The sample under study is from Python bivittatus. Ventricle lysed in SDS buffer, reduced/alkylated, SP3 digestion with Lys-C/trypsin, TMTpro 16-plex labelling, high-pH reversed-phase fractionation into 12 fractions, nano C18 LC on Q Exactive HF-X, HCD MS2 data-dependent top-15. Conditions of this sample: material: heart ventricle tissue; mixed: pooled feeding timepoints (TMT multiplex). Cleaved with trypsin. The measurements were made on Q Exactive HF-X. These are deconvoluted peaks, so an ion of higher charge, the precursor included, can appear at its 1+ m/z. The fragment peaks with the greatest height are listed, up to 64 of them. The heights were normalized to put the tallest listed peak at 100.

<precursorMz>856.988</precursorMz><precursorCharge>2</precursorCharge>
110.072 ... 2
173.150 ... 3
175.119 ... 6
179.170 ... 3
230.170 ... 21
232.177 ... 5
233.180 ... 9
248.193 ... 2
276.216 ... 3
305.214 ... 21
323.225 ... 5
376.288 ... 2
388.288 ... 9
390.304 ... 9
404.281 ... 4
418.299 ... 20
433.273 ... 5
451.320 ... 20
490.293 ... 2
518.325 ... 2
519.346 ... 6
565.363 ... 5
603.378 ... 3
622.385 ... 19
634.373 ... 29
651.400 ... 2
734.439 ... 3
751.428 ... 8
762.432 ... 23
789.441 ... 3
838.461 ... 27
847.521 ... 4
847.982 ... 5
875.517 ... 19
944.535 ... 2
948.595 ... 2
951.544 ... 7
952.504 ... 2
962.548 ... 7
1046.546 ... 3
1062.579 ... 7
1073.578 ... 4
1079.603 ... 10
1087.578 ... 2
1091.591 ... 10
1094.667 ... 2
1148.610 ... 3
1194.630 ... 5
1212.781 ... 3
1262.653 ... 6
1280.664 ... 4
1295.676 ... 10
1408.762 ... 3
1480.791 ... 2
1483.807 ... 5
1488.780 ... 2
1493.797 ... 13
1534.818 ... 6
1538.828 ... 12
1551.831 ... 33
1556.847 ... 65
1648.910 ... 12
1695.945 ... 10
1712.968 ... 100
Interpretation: [+304.2071]-LTDQISEGNK[+304.2071]
Certainty: very strong, 99%
Also possible: nothing close
PTMs: a TMTpro tag on the N-terminus and a TMTpro tag on K10; Formula: C61[13C]14H127N15[15N]4O25; Monoisotopic mass: 1711.9602 Da; Cleavages seen: 9 of 9; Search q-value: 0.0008; Taxon: Python bivittatus; Peptide ends: one end was not made by the enzyme
Peak assignments:
451.320  y1
565.363  y2
622.385  y3
751.428  y4
838.461  y5
951.544  y6
1079.603  y7
1194.630  y8
1295.676  y9
418.299  b1
519.346  b2
634.373  b3
762.432  b4
875.517  b5
962.548  b6
1091.591  b7
1148.610  b8
1262.653  b9
1062.579  y7-NH3
944.535  b6-H2O
1073.578  b7-H2O
390.304  a1
734.439  a4
847.521  a5
847.982  p-H2O²⁺
1712.968  p
305.214  whole tag